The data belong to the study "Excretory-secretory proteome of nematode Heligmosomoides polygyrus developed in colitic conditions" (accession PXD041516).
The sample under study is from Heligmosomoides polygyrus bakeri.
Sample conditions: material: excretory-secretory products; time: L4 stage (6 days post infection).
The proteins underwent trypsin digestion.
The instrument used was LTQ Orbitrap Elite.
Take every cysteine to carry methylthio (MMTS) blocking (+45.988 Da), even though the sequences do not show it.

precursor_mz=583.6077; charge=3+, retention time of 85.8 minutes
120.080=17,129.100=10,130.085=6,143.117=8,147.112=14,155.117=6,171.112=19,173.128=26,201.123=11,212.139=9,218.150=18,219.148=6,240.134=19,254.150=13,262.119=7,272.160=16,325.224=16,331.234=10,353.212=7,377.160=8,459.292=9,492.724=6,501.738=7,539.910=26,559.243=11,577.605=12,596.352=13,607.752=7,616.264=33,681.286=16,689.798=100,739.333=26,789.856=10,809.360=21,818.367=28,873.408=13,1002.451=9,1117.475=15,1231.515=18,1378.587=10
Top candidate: LGTVFNDECQHQLAK
Assignment confidence: secure, 99%
Precursor mass error: -0.5 ppm | Matched intensity: 78% | Bond coverage: 13 of 14 | Precursor neutral mass: 1747.801 Da | Residues the ladder does not order: C9-Q10
Annotated peaks: 120.080 -> imm(F) | 130.085 -> y1-NH3+ | 143.117 -> a2+ | 147.112 -> y1+ | 171.112 -> b2+ | 201.123 -> y2-NH3+ | 218.150 -> y2+ | 254.150 -> b3-H2O+ | 262.119 -> FN internal | 272.160 -> b3+ | 331.234 -> y3+ | 459.292 -> y4+ | 492.724 -> y8-H2O++ | 559.243 -> y9++ | 577.605 -> precursor-H2O+++ | 596.352 -> y5+ | 607.752 -> y10-NH3++ | 616.264 -> y10++ | 681.286 -> y11-NH3++ | 689.798 -> y11++ | 739.333 -> y12++ | 789.856 -> y13++ | 809.360 -> y14-H2O++ | 818.367 -> y14++ | 873.408 -> y7+ | 1002.451 -> y8+ | 1117.475 -> y9+ | 1231.515 -> y10+ | 1378.587 -> y11+